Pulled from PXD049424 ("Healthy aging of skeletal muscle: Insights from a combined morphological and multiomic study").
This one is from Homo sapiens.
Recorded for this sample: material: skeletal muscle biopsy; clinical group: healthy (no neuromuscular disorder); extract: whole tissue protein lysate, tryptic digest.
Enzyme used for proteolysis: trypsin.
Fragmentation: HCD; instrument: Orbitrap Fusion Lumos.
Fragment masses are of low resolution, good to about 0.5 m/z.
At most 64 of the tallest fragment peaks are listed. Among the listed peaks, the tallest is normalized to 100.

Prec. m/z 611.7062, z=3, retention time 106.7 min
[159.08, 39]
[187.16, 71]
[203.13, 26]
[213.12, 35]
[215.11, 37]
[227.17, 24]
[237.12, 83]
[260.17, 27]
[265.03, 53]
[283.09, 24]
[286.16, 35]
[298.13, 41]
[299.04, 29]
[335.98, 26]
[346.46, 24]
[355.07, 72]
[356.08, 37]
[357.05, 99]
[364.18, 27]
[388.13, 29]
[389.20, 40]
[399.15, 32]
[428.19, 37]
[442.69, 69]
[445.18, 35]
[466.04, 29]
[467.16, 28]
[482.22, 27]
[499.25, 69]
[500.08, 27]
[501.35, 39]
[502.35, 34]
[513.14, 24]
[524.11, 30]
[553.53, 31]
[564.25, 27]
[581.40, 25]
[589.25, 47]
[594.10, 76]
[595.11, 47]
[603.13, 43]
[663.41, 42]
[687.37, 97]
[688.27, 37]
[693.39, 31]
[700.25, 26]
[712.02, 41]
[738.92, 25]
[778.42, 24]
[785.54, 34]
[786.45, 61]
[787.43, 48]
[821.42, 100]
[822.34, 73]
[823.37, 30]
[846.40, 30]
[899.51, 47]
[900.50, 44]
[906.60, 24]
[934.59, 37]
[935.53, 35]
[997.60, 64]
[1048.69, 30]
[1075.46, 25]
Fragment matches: 260.17 is y(2), 388.13 is y(3), 501.35 is y(4), 687.37 is y(5), 786.45 is y(6), 899.51 is y(7), 364.18 is b(3), 564.25 is b(5), 821.42 is b(7), 934.59 is b(8), 524.11 is b(9)(2+), 778.42 is b(13)-18(2+), 159.08 is imm. W, 688.27 is y(5) 13C
Candidate: LHLSLQELLVWLQLK
Reliability: 0.98
Modifications: none | Calculated monoisotopic mass: 1832.0924 Da | Precursor error: +2.4 ppm | Bond coverage: 9 of 14 | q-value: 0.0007 | Stretches of unproven order: L1-L3, S4-L5, Q6-E7, L14-K15